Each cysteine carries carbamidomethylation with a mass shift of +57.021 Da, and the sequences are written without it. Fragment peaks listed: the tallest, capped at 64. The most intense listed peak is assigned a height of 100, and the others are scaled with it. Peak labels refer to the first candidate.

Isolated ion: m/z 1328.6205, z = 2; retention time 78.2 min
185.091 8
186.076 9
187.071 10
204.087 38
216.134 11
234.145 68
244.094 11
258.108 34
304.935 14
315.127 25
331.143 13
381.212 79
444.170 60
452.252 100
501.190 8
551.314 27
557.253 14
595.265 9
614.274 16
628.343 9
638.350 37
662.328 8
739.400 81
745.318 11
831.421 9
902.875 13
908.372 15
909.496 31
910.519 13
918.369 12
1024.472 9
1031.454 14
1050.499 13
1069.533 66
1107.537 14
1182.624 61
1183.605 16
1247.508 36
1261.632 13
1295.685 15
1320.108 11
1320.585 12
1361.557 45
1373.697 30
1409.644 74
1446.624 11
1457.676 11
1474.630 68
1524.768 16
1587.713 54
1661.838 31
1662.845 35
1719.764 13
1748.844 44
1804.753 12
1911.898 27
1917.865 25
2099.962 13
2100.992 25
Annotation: {"b2+": 187.071, "y2-H2O+": 216.134, "y2+": 234.145, "internal DQ": 244.094, "internal QE": 258.108, "b3+": 315.127, "internal ICG": 331.143, "y3+": 381.212, "b4+": 444.170, "y4+": 452.252, "y5+": 551.314, "b5+": 557.253, "b6+": 614.274, "y6+": 638.350, "y7+": 739.400, "b7+": 745.318, "y15++": 831.421, "b16++": 902.875, "b8+": 908.372, "y9+": 909.496, "y19++": 1050.499, "y10+": 1069.533, "y11+": 1182.624, "b11+": 1247.508, "y12+": 1295.685, "parent-NH3++": 1320.108, "b12+": 1361.557, "a13+": 1446.624, "b13+": 1474.630, "y14+": 1524.768, "b14+": 1587.713, "y15+": 1661.838, "y15+ isotope": 1662.845, "y16+": 1748.844, "b16+": 1804.753, "y17+": 1911.898, "b17+": 1917.865, "y19+": 2099.962}
Assignment: ADQEIGMYSHDNIICGITSVAFSK
Estimated probability: 99%
Calculated mass: 2655.2309 Da | Error: -1.7 ppm | Backbone bonds with an ion: 21 of 23 | Neutral mass: 2655.226 Da | Order not shown by the fragments: A1-D2, S23-K24

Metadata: Sample species: Dreissena polymorpha. Protein cleavage by trypsin. Tandem mass spectra were obtained on Q Exactive.